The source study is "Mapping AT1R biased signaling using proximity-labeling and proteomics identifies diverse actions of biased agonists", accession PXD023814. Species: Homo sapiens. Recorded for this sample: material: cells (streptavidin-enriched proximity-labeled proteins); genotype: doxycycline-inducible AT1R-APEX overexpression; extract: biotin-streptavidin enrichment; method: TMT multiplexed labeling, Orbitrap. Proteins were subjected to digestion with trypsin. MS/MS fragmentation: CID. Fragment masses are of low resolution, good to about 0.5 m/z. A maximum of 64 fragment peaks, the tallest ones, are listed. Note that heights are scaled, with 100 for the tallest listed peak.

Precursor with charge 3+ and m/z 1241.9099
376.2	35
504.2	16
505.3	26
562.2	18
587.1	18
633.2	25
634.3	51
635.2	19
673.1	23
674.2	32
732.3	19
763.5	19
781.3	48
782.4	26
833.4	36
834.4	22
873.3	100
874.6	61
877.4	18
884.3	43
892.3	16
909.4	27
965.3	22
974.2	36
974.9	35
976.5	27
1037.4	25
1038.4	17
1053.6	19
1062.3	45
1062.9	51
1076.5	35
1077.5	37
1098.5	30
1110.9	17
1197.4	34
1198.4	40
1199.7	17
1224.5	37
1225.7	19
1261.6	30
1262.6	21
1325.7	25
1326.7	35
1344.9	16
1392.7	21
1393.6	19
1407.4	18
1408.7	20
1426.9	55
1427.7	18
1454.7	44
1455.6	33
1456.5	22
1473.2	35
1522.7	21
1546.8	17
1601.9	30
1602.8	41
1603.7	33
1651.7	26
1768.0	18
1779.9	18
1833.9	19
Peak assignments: 376.2: y1 +K[+229.1629], 505.3: y2 +E, 634.3: y3 +E, 781.3: y4 +F, 909.4: y5 +Q, 1037.4: y6 +Q, 1197.4: y7 +C[+57.0215], 1325.7: y8 +Q, 1454.7: y9 +E, 873.3: b6, 1098.5: b8 +PQ, 1261.6: b9 +Y, 1392.7: b10 +M, 884.3: b13^2+ +ENM, 1062.3: b16^2+ +EQV, 892.3: y5-NH3, 635.2: y3 M+1, 782.4: y4 M+1, 1038.4: y6 M+1, 1262.6: b9 M+1, 1393.6: b10 M+1, 1455.6: y9 M+1
Top hit: [+229.1629]-ELDQGTPQYMENMEQVFEQC[+57.0215]QQFEEK[+229.1629]
Reliability: 99%
Modifications: a TMT 6/10/11-plex tag on the N-terminus, carbamidomethylation on C20 and a TMT 6/10/11-plex tag on K26
Formula: C154[13C]8H245N37[15N]2O55S3
Calculated monoisotopic mass: 3722.6944 Da
Intensity explained: 39%
Bonds covered: 15 of 25
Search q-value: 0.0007